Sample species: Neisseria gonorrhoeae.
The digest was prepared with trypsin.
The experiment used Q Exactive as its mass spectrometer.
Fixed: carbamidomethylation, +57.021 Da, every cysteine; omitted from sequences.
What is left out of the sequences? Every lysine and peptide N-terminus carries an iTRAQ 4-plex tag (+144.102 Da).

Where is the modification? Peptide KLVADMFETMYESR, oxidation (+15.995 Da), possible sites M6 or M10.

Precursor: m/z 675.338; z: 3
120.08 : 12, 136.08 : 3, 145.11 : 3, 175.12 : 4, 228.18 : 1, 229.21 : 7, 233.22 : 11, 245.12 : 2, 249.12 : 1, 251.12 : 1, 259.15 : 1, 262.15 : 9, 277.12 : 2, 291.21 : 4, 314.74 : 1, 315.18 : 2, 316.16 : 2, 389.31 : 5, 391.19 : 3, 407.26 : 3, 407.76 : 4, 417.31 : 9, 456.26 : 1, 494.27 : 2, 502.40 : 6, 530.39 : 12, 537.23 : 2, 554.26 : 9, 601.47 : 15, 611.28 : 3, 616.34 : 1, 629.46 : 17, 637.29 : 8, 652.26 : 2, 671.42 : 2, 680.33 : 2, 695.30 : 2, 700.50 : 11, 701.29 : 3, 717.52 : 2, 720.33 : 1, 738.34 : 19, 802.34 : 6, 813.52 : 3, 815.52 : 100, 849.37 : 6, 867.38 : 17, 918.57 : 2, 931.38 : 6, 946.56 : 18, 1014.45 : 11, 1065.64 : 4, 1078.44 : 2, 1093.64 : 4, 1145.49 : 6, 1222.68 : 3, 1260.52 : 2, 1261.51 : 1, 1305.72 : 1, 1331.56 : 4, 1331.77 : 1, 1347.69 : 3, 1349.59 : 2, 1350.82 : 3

A fit to y6 at 802.34, y7 at 931.38 and b6 at 946.56 is obtained with M10 and not with M6. M10 is the site: KLVADMFETM(+15.99)YESR.

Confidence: 0.99
Peak identities: imm(F) (120.08), imm(Y) (136.08), cleaved tag (145.11), y1 (175.12), y2-NH3 (245.12), internal FE-CO (249.12), y2 (262.15), internal FE (277.12), a1 (389.31), y3 (391.19), b1 (417.31), a2 (502.40), b2 (530.39), y4-NH3 (537.23), y4 (554.26), a3 (601.47), b3 (629.46), y5-CH4SO (637.29), b4 (700.50), y5 (701.29), y6-CH4SO (738.34), y6 (802.34), b5 (815.52), y7-CH4SO (867.38), a6 (918.57), y7 (931.38), b6 (946.56), y8-CH4SO (1014.45), a7 (1065.64), y8 (1078.44), b7 (1093.64), y9-CH4SO (1145.49), b8 (1222.68), y10-CH4SO (1260.52), b9-H2O (1305.72), y11-CH4SO (1331.56)